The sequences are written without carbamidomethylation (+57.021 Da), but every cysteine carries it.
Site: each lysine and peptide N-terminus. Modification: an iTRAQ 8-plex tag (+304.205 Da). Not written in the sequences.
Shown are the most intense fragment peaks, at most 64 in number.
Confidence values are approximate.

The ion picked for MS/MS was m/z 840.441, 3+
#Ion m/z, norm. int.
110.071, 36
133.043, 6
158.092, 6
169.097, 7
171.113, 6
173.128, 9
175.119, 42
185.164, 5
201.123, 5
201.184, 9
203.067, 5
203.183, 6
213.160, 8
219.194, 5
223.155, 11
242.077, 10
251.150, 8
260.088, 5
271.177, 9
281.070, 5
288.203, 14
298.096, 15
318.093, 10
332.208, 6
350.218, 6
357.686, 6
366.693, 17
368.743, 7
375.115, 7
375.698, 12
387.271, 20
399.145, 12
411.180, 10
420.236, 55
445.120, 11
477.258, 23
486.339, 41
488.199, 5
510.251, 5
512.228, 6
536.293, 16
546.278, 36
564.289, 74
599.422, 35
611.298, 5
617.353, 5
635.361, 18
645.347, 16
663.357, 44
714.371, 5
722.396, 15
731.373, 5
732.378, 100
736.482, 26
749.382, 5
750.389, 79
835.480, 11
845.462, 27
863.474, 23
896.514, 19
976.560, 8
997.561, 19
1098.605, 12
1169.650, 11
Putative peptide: DGSVSILGSDDATTCHIVVLR
Confidence: firm
Other contenders: none close
Modifications: only the fixed ones; Molecular formula: C99[13C]7H179N30[15N]O37S; Explained intensity: 90%; Cleavages seen: 17 of 20; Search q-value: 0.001; Source protein: N-terminal asparagine amidase (Ntan1, A0ABK0LWK2); Order not fixed by the main ion series: G8-D11
Fragment annotation: {"110.071": "imm H", "133.043": "imm C(cam)", "158.092": "y1-NH3", "171.113": "internal LG", "173.128": "internal SI-CO", "175.119": "y1", "185.164": "internal IV-CO", "201.123": "internal SI", "203.067": "internal SD", "213.160": "internal IV", "223.155": "internal HI-CO", "242.077": "internal GSD-H2O", "251.150": "internal HI", "260.088": "internal GSD", "271.177": "y2-NH3", "288.203": "y2", "298.096": "internal CH", "318.093": "internal SDD", "350.218": "internal HIV", "368.743": "y6^2", "375.115": "internal GSDD", "387.271": "y3", "399.145": "internal TCH", "411.180": "internal CHI", "420.236": "b1", "477.258": "b2", "486.339": "y4", "510.251": "internal CHIV", "512.228": "internal TCHI", "536.293": "a3", "546.278": "b3-H2O", "564.289": "b3", "599.422": "y5", "635.361": "a4", "645.347": "b4-H2O", "663.357": "b4", "722.396": "a5", "732.378": "b5-H2O", "736.482": "y6", "750.389": "b5", "835.480": "a6", "845.462": "b6-H2O", "863.474": "b6", "896.514": "y7", "976.560": "b7", "997.561": "y8", "1098.605": "y9", "1169.650": "y10"}

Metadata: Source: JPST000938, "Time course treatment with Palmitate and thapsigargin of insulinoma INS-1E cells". Organism: Rattus rattus. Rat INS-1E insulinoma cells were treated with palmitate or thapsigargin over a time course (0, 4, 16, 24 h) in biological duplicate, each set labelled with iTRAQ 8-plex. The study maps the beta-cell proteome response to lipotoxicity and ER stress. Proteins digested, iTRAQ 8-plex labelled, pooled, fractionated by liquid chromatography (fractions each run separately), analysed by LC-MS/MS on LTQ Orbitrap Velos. Experimental condition: material: INS-1E insulinoma cells; strain: INS-1E. The proteins were cleaved with trypsin. Instrument and fragmentation method: LTQ Orbitrap Velos, HCD.